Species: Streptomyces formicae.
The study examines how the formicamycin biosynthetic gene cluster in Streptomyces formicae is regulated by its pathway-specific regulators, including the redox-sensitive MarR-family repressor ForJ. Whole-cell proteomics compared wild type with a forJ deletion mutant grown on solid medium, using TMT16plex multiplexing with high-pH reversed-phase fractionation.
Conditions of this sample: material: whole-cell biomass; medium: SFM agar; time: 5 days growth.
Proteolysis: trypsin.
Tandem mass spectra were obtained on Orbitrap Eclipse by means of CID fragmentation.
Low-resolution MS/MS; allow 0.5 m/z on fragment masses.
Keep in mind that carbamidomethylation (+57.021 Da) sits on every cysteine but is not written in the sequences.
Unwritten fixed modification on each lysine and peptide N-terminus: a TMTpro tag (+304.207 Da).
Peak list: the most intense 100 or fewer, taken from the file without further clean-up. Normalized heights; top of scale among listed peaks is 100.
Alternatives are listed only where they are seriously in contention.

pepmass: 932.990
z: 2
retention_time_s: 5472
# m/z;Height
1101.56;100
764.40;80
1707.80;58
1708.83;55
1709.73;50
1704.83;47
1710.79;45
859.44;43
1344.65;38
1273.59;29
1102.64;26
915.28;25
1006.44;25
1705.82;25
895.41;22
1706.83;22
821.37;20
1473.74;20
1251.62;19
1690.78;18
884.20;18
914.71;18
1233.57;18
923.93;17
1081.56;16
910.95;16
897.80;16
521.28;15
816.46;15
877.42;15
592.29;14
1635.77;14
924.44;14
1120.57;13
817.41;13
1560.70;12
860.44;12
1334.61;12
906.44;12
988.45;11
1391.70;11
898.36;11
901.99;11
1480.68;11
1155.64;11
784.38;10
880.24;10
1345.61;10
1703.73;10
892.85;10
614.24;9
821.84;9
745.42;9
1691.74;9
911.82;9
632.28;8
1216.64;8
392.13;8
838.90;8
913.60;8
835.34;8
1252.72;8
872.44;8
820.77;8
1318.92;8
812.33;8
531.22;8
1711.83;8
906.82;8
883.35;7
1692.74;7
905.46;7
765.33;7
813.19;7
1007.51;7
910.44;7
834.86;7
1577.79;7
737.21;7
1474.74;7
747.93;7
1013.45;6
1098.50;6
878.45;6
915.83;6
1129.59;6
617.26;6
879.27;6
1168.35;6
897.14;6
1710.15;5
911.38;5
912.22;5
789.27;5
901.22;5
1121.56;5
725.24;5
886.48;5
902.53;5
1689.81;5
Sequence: SEAGDIENLTGWLR - 99%
PTMs: only the fixed ones; Molecular formula: C75[13C]7H130N20[15N]2O27; Share of listed intensity explained: 42%; Protein's organism: Streptomyces formicae; Measured neutral mass: 1863.965 Da
Peak identities: 531.22 y4, 632.28 y5, 745.42 y6, 859.44 y7, 1101.56 y9, 1216.64 y10, 1273.59 y11, 1344.65 y12, 1473.74 y13, 392.13 b1, 521.28 b2, 592.29 b3, 764.40 b5, 877.42 b6, 1006.44 b7, 1120.57 b8, 1233.57 b9, 1334.61 b10, 1391.70 b11, 1577.79 b12, 1690.78 b13, 1560.70 b12-NH3, 988.45 y8 or b7-H2O, 923.93 precursor-H2O++, 765.33 b5 isotope, 860.44 y7 isotope, 878.45 b6 isotope, 1007.51 b7 isotope, 1102.64 y9 isotope, 1121.56 b8 isotope, 1345.61 y12 isotope, 1474.74 y13 isotope, 1691.74 b13 isotope